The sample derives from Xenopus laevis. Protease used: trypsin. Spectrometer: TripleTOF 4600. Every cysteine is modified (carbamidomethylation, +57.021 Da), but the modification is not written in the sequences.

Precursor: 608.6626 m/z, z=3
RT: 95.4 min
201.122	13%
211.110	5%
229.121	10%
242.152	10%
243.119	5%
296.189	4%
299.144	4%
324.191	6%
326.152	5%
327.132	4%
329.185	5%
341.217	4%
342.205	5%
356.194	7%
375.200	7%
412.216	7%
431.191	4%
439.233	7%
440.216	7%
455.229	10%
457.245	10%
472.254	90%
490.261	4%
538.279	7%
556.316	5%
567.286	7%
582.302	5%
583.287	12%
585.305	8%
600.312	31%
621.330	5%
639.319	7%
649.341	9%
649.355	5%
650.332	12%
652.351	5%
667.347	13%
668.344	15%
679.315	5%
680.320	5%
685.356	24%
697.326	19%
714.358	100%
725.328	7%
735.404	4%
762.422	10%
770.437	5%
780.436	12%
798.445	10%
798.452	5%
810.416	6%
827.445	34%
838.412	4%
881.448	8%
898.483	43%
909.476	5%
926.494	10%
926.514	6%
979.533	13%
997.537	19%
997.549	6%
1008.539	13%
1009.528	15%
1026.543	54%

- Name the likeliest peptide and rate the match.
  EVIQNTIQALNQPAER
Reliability: 99%

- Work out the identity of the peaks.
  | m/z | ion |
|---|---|
| 201.122 | a2 |
| 211.110 | b2-H2O |
| 229.121 | b2 |
| 242.152 | int(IQ) |
| 324.191 | b3-H2O |
| 329.185 | int(NTI) |
| 342.205 | b3 |
| 356.194 | int(IQN) |
| 375.200 | y3 |
| 455.229 | y4-NH3 |
| 457.245 | int(IQNT) |
| 472.254 | y4 |
| 567.286 | b5-NH3 |
| 582.302 | y5-H2O |
| 583.287 | y5-NH3 |
| 600.312 | y5 |
| 667.347 | b6-H2O |
| 685.356 | b6 |
| 697.326 | y6-NH3 |
| 714.358 | y6 |
| 780.436 | b7-H2O |
| 798.445 | b7 |
| 810.416 | y7-NH3 |
| 827.445 | y7 |
| 881.448 | y8-NH3 |
| 898.483 | y8 |
| 909.476 | b8-NH3 |
| 926.494 | b8 |
| 979.533 | b9-H2O |
| 997.537 | b9 |
| 1008.539 | y9-H2O |
| 1026.543 | y9 |

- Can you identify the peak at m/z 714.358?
  For m/z 714.358, the assignment is y6: the last 6 residues (NQPAER), charge 1+.

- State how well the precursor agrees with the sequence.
  Computed m/z 608.6585, giving +6.7 ppm error.

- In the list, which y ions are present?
  y3, y4, y5, y6, y7, y8 and y9.